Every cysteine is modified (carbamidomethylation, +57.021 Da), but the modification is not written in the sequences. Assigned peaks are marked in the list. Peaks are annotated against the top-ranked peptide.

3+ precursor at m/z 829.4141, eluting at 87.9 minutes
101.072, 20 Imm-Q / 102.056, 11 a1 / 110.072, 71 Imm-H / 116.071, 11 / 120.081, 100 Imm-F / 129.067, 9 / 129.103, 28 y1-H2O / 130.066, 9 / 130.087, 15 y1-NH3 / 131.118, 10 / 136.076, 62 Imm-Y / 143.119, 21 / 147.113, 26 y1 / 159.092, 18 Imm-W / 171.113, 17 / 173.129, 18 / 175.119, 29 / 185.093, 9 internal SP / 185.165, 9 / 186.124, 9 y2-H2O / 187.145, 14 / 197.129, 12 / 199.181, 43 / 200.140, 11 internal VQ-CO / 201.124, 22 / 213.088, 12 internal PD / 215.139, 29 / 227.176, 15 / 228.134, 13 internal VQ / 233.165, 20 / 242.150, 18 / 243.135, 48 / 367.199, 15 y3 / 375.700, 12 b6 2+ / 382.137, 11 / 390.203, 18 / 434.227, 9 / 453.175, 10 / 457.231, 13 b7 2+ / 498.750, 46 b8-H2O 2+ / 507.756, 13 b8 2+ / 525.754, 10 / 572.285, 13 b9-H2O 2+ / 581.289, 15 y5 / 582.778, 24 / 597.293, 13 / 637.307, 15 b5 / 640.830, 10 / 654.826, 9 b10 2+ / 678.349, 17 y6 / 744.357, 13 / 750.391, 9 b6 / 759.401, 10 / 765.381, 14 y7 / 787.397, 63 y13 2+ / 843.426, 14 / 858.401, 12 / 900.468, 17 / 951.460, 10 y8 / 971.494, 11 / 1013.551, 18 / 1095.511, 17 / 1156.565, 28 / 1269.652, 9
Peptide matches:
1) ERVDHLYTFFVQWSPDVYGK - 0.99
Molecular formula: C118H164N28O32
Calculated monoisotopic mass: 2485.2066 Da
Intensity explained: 53%
Source protein: Nuclear receptor coactivator 7 (NCOA7, Q8NI08)
Position in protein: 698-717
Protein's organism: Homo sapiens

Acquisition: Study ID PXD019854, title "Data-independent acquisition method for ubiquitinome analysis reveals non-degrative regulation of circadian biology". The material is from Homo sapiens. Recorded for this sample: strain: U2OS; material: cells; treatment: MG132 (proteasome inhibitor); dose: 10 µM; time: 4 h; medium: DMEM with 10% fetal bovine serum; extract: diGly (K-ε-GG) antibody enrichment; fraction: pool P1. The proteins underwent trypsin digestion. The spectra come from Q Exactive, and fragmentation was by HCD.